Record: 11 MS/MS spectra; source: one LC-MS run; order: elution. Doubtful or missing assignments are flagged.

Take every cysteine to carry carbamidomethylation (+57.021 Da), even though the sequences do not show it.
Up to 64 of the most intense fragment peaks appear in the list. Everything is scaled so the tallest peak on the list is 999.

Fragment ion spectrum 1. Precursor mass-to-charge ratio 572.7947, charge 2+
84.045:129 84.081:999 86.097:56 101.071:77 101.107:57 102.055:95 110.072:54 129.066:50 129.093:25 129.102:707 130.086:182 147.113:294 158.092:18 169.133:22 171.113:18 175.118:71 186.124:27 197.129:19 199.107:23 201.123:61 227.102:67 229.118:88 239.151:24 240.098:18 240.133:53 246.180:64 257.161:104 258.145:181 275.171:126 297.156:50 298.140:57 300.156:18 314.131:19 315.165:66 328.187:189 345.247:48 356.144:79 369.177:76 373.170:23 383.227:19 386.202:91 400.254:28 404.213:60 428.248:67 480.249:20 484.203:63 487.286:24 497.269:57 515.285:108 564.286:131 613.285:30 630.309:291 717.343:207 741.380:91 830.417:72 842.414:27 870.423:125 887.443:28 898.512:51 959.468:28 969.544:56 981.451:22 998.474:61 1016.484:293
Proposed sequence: KDAITPNEEK - 0.70
What each peak is: imm(E-H2O) 84.045; imm(K-NH3) 84.081; imm(L/I) 86.097; a1 101.107; imm(E) 102.055; y1-H2O 129.102; y1-NH3 130.086; y1 147.113; b2-NH3 227.102; y2-H2O 258.145; b3-H2O 297.156; b3-NH3 298.140; internal-DAI 300.156; b3 315.165; internal-AITP 383.227; a4 400.254; b4 428.248; prec-NH3²⁺ 564.286; y6 717.343; y7 830.417; b9-NH3 981.451; b9 998.474; y9 1016.484

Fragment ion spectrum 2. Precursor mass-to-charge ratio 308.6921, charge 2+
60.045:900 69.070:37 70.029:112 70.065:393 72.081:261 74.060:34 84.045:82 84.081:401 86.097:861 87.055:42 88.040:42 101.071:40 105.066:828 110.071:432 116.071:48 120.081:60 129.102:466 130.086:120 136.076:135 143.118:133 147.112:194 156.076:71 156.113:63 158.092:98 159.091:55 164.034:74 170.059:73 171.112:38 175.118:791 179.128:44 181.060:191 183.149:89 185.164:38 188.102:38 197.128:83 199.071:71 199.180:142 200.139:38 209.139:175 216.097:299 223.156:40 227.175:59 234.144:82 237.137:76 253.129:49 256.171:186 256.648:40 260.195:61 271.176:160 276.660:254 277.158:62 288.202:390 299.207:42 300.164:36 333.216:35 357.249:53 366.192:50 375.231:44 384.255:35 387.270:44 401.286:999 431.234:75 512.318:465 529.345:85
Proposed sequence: unknown

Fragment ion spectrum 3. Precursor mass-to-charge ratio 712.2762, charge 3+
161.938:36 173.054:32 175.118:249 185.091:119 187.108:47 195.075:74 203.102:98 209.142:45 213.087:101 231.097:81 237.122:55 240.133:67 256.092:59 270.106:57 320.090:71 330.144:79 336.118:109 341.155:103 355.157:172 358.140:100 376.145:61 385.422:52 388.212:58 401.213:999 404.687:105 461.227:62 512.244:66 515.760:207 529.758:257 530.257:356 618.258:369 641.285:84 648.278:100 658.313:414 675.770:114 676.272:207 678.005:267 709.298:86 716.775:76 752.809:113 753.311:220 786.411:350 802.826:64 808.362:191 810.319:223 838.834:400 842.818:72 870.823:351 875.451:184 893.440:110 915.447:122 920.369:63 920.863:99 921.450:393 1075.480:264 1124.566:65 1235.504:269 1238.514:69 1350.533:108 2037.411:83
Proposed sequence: unassigned

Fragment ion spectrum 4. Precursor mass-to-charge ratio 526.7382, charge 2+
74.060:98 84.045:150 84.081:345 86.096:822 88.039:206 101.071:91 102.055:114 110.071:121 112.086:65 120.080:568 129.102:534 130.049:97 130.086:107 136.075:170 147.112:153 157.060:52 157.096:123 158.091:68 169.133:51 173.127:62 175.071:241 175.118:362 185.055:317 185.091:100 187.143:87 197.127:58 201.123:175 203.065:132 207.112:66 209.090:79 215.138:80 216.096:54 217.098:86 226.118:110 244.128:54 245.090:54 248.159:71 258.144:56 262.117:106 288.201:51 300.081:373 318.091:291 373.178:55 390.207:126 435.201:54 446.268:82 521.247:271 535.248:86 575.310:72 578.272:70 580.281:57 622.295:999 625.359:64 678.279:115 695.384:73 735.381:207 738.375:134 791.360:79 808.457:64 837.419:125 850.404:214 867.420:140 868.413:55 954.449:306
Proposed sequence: SDDWFNIR - 0.40
What each peak is: imm(L/I) 86.096; imm(D) 88.039; imm(R-NH3) 112.086; imm(F) 120.080; y1-NH3 158.091; a2 175.071; y1 175.118; b2-H2O 185.055; b2 203.065; y2 288.201; b3-H2O 300.081; b3 318.091

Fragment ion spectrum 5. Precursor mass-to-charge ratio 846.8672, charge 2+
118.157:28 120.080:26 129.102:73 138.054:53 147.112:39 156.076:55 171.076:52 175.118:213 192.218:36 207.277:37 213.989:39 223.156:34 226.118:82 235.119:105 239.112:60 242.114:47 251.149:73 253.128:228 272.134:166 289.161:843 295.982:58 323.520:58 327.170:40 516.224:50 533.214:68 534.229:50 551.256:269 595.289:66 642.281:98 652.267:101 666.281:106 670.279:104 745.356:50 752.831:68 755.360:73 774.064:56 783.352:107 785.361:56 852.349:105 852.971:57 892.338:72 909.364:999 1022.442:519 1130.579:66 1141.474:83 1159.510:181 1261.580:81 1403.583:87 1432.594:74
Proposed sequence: no reliable match

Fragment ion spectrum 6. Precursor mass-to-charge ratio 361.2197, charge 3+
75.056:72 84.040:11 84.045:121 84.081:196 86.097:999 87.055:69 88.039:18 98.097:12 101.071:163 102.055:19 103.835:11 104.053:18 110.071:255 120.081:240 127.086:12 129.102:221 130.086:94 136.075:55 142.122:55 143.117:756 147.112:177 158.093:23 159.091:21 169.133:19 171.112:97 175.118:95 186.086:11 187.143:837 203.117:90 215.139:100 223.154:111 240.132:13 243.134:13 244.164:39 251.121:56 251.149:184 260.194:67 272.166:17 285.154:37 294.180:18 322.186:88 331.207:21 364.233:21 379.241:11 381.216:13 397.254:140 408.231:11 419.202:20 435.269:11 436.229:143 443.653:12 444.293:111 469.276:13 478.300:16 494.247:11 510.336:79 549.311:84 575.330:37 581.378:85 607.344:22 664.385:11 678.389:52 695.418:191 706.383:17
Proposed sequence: no reliable match

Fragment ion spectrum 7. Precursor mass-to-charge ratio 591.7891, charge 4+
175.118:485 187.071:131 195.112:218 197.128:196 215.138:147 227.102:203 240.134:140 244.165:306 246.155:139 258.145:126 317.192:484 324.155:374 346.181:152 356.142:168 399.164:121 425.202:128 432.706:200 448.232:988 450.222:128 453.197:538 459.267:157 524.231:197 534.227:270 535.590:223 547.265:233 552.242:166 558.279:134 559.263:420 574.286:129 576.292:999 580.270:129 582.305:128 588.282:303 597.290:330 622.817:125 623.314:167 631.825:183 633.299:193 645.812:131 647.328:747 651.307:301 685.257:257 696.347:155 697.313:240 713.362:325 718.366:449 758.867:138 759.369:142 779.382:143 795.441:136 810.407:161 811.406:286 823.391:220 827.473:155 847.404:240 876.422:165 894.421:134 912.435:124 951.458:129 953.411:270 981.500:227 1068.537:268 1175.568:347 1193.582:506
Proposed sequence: unassigned

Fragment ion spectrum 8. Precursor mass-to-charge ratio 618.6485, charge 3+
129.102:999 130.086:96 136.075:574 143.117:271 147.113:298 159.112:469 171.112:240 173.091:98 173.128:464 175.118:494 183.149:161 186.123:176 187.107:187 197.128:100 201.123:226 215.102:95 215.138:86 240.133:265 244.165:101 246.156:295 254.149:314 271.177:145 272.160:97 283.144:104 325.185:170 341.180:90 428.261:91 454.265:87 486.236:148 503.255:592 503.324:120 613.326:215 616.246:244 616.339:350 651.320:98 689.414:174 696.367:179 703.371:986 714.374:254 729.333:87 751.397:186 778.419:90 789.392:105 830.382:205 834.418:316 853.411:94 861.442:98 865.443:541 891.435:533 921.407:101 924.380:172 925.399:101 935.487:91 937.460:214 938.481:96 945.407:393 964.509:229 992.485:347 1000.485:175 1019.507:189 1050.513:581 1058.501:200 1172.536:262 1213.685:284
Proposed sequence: EKLTPLNIDTICHDGK - 0.90
What each peak is: y1-H2O 129.102; y1-NH3 130.086; y1 147.113; y2-H2O 186.123; y2-NH3 187.107; b2-H2O 240.133; b4-H2O 454.265; y5 616.246; y6 729.333; y7 830.382; y8 945.407; y9 1058.501; y10 1172.536

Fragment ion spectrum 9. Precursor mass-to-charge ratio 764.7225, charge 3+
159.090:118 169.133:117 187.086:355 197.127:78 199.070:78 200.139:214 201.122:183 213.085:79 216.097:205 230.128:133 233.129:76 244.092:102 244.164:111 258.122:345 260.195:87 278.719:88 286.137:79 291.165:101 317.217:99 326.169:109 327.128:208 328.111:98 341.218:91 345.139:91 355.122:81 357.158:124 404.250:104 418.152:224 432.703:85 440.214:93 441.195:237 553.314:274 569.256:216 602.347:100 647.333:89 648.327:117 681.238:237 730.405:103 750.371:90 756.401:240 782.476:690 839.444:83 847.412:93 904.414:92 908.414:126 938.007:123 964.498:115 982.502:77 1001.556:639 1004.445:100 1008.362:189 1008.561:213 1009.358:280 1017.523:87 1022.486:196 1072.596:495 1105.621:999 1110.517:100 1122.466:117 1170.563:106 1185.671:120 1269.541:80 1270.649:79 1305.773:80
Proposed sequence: no peptide assigned

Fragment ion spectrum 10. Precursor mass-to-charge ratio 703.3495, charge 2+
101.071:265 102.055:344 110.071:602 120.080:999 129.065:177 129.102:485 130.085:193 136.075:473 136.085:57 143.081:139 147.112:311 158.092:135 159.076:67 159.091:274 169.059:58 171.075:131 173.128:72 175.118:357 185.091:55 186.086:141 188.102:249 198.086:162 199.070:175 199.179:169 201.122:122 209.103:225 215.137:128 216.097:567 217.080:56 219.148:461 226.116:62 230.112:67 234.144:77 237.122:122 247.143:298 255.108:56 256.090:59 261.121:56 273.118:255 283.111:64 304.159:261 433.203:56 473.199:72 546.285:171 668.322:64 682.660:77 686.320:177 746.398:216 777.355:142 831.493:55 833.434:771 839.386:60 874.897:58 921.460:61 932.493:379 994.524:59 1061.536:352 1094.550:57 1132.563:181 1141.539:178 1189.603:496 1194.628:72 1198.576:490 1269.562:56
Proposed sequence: unidentified

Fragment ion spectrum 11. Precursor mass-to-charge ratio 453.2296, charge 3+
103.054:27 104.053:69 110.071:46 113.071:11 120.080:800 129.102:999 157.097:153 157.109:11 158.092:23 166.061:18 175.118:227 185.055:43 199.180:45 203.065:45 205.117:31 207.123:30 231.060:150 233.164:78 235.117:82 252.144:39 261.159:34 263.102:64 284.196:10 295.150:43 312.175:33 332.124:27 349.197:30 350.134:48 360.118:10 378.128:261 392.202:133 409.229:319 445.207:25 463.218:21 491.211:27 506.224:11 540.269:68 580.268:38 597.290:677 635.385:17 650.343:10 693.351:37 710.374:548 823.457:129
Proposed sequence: unidentified

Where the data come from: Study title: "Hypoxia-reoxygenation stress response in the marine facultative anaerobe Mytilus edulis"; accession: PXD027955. Sample source (organism): Mytilus edulis. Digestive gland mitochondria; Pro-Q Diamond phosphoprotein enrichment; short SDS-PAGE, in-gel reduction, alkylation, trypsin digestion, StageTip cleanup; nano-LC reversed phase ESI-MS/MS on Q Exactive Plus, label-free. Sample details: material: digestive gland mitochondria; extract: phosphoprotein enrichment; treatment: hypoxia-reoxygenation (10 min anoxia, 15 min reoxygenation). The proteins underwent trypsin digestion.